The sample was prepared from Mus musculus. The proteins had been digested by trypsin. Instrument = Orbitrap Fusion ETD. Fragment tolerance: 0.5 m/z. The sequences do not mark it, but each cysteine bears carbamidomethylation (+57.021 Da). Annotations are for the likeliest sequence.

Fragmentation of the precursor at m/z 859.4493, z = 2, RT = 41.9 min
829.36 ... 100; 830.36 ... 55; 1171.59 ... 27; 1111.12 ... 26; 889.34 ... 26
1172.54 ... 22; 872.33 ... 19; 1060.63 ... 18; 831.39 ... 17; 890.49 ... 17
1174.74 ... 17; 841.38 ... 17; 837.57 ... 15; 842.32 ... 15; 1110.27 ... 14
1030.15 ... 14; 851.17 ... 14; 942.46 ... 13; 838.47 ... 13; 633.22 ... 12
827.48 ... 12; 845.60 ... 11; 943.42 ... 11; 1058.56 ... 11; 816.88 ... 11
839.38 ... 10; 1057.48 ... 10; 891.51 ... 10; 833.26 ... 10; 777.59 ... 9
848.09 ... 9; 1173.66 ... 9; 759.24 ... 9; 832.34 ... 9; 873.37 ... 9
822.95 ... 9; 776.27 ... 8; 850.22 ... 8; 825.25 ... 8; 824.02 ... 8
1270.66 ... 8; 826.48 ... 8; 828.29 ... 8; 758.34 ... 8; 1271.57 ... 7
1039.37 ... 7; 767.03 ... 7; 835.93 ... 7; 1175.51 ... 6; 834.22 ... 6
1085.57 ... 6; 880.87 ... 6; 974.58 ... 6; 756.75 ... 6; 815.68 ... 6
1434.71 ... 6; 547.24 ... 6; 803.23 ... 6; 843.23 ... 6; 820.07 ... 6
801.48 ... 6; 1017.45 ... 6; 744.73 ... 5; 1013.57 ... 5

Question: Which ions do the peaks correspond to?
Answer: y6 at 633.22, y8 +PV at 829.36, y9 +L at 942.46, y10 +D at 1057.48, y11 +N at 1171.59, y12 +V at 1270.66, y14^2 +VY at 767.03, b5 at 547.24, b7 +ND at 776.27, b8 +L at 889.34, b10 +PV at 1085.57, b7-H2O at 758.34, b7-NH3 at 759.24, b8-NH3 at 872.33, y8 M+1 at 830.36, b8-NH3 M+1 at 873.37, b8 M+1 at 890.49, y11 M+1 at 1172.54, y12 M+1 at 1271.57

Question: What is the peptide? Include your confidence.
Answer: GQVYVNDLPVNSGVTR
How sure: 99%
Runners-up: n/a

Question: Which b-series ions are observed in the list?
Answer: b5, b7, b8 and b10.

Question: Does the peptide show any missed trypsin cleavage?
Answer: No missed sites.

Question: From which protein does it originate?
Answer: Glycoprotein integral membrane protein 1 (Ginm1, Q91WR6), residues 68 to 83.

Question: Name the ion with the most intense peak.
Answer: At m/z 829.36 the ion is y8, which denotes the last 8 residues (PVNSGVTR), charge 1+.